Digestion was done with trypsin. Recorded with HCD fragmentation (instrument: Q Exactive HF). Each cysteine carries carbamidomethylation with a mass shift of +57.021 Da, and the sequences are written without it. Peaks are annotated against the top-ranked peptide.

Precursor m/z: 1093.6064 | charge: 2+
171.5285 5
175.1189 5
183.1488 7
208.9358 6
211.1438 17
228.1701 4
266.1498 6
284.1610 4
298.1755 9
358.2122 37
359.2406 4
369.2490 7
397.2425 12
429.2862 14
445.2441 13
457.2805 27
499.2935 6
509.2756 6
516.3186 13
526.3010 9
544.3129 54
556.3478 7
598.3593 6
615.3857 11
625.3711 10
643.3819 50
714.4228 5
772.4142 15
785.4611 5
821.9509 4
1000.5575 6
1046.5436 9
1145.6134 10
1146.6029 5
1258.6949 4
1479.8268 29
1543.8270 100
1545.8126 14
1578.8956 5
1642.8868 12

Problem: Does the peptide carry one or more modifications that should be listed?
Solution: Yes, it carries oxidation on M13.

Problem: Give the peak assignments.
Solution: y1 +R = 175.12, y3 +AL = 359.24, y7 = 714.42, y8 +A = 785.46, y10 +NM[Oxidation] = 1046.54, y11 +V = 1145.61, y12 +I = 1258.69, y15^2 +PTS = 772.41, y16 +V = 1642.89, y16^2 = 821.95, y19^2 +PLF = 1000.56, b3 +VSP = 284.16, b4 +L = 397.24, b5 +F = 544.31, b6 +V = 643.38, b15 = 1543.83, y15-CH4SO = 1479.83, y16-CH4SO = 1578.90, b3-H2O = 266.15, b5-H2O = 526.30, b6-H2O = 625.37, a4 = 369.25, a5 = 516.32, a6 = 615.39, internal-PL-CO = 183.15, internal-PL = 211.14, internal-SPL = 298.18, internal-PLF = 358.21, internal-SPLF = 445.24, internal-PLFV = 457.28

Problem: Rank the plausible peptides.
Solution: VSPLFVPTSIVNM[Oxidation]AAGNIALR
Match probability: 99%
Next best: none in contention

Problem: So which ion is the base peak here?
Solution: You are looking at b15 at m/z 1543.8270, which corresponds to the first 15 residues (VSPLFVPTSIVNMAA), charge 1+.

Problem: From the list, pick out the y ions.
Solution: y1, y3, y7, y8, y10, y11, y12, y15, y16 and y19.

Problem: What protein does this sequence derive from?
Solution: 3-oxoacyl-[acyl-carrier-protein] synthase 2 (BSQ49_03615, A0A3S6QND6, Liquorilactobacillus hordei), residues 128 to 148.